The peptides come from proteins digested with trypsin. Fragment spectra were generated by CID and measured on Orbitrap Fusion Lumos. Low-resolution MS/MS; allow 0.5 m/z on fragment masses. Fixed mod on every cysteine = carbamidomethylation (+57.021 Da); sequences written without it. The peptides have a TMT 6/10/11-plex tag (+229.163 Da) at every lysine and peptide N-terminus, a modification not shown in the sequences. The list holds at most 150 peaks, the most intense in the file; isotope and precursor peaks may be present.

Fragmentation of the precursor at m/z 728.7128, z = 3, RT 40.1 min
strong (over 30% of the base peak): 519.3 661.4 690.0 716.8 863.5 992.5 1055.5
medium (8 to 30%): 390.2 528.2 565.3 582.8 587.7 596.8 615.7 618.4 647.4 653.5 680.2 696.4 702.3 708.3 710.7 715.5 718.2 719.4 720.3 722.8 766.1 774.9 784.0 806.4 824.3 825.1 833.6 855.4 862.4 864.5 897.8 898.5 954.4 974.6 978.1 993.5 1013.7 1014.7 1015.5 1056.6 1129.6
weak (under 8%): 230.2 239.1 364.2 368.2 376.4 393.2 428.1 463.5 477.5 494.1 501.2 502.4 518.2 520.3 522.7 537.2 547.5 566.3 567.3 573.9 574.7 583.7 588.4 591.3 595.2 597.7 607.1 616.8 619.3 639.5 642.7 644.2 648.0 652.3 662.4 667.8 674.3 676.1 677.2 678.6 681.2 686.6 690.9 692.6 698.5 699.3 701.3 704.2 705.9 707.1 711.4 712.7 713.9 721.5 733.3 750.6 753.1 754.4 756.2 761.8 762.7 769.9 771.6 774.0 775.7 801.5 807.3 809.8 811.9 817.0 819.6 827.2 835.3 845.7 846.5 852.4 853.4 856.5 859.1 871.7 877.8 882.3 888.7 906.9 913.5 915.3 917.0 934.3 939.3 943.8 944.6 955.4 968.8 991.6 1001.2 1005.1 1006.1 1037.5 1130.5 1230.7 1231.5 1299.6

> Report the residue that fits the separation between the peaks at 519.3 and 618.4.
A difference of 99.1 is observed; it matches valine (V), residue mass 99.1.

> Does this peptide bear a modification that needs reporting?
Yes, methylation on E14.

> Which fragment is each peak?
661.4	b(9)^2
863.5	y(6)
519.3	y(2)
690.0	b(10)^2
1055.5	b(7)
992.5	y(7)
722.8	precursor-18^3
596.8	b(8)^2
954.4	b(6)
618.4	y(3)
565.3	y(8)^2
719.4	y(4)
864.5	y(6) iso1
824.3	b(13)-18^2
833.6	b(13)^2
774.9	b(12)-18^2
855.4	b(5)
806.4	y(5)
720.3	y(4) iso1
528.2	b(7)^2
993.5	y(7) iso1
1056.6	b(7) iso1
615.7	y(9)^2
784.0	b(12)^2
1129.6	y(8)
955.4	b(6) iso1
619.3	y(3) iso1
1230.7	y(9)
567.3	b(3)
856.5	b(5) iso1
520.3	y(2) iso1
1231.5	y(9) iso1
807.3	y(5) iso1
1130.5	y(8) iso1

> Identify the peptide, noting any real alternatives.
* SYSCQVTHEGSTVE[Methyl]K (0.90)